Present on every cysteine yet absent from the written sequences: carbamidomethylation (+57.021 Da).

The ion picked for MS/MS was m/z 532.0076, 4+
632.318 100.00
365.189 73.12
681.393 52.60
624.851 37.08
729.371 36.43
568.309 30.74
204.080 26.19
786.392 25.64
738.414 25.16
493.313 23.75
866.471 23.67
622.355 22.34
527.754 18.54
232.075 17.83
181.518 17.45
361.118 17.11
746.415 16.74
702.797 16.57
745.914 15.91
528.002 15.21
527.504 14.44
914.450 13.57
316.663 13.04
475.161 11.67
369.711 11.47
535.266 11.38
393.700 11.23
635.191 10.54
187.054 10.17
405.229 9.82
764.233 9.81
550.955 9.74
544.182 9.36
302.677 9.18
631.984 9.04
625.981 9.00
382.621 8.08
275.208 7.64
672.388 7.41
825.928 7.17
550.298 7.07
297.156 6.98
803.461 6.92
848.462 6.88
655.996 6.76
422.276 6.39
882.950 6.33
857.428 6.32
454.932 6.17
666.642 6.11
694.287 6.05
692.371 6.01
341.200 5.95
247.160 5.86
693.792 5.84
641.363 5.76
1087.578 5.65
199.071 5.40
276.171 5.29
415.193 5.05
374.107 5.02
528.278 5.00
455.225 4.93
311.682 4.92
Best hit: CAENCELIREEVEAFKK - 99%
Modified residues: only the fixed ones
Elemental formula: C89H145N25O31S2
Monoisotopic mass: 2123.9980 Da
Precursor mass error: +1.6 ppm
Intensity explained: 48%
Bonds covered: 12 of 16
Protein: Uncharacterized protein (CHLRE_09g392282v5, A0A2K3DE97)
Protein positions: 982-998
Protein's organism: Chlamydomonas reinhardtii
Neutral mass: 2124.001 Da
Residues whose order the peaks leave open: C1-A2, R9-E11
Annotated peaks:
632.318 100.00 ?
365.189 73.12 ?
681.393 52.60 y11++
624.851 37.08 y10++
729.371 36.43 ?
568.309 30.74 y9++
204.080 26.19 a2
786.392 25.64 ?
738.414 25.16 ?
493.313 23.75 y4
866.471 23.67 ?
622.355 22.34 y5
527.754 18.54 parent-NH3++++
232.075 17.83 b2
181.518 17.45 ?
361.118 17.11 b3
746.415 16.74 y12++ 13C
702.797 16.57 b11++
745.914 15.91 y12++
528.002 15.21 parent-NH3++++ 13C
527.504 14.44 parent-H2O++++
914.450 13.57 ?
316.663 13.04 ?
475.161 11.67 b4
369.711 11.47 ?
535.266 11.38 ?
393.700 11.23 ?
635.191 10.54 b5
187.054 10.17 ?
405.229 9.82 ?
764.233 9.81 b6
550.955 9.74 y13+++
544.182 9.36 ?
302.677 9.18 y5-H2O++
631.984 9.04 y15+++
625.981 9.00 ?
382.621 8.08 ?
275.208 7.64 y2
672.388 7.41 y11-H2O++
825.928 7.17 y13++
550.298 7.07 ?
297.156 6.98 ?
803.461 6.92 ?
848.462 6.88 ?
655.996 6.76 ?
422.276 6.39 y3
882.950 6.33 y14++
857.428 6.32 ?
454.932 6.17 ?
666.642 6.11 ?
694.287 6.05 b11-NH3++
692.371 6.01 ?
341.200 5.95 ?
247.160 5.86 y4++
693.792 5.84 b11-H2O++
641.363 5.76 ?
1087.578 5.65 ?
199.071 5.40 ?
276.171 5.29 int FK
415.193 5.05 int REE
374.107 5.02 ?
528.278 5.00 int IREE
455.225 4.93 ?
311.682 4.92 y5++
Looks chimeric with: APAGASIIGAGPPGTAMR, charge 3, m/z 532.28; its peaks: b4 297.156, b6 455.225, y5 535.266, y6 632.318, y7 729.371, b9 738.414, y8 786.392, y9 857.428, b11 866.471, y10 914.450

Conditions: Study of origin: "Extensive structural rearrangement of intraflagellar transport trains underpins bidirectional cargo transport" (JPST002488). Sample species: Chlamydomonas reinhardtii. Sample details: strain: CC-4422 (dhc1b-3, mt+); genotype: dhc1b-3 temperature-sensitive dynein-2 heavy chain mutant; material: cilia; treatment: 34 °C for 10 hours, in situ DSSO cross-linking; medium: Tris-acetate-phosphate (TAP); extract: DSSO cross-linked peptides, size exclusion chromatography fraction; fraction: SEC C4. Digestion of the proteins employed trypsin. Note that the instrument was Orbitrap Eclipse.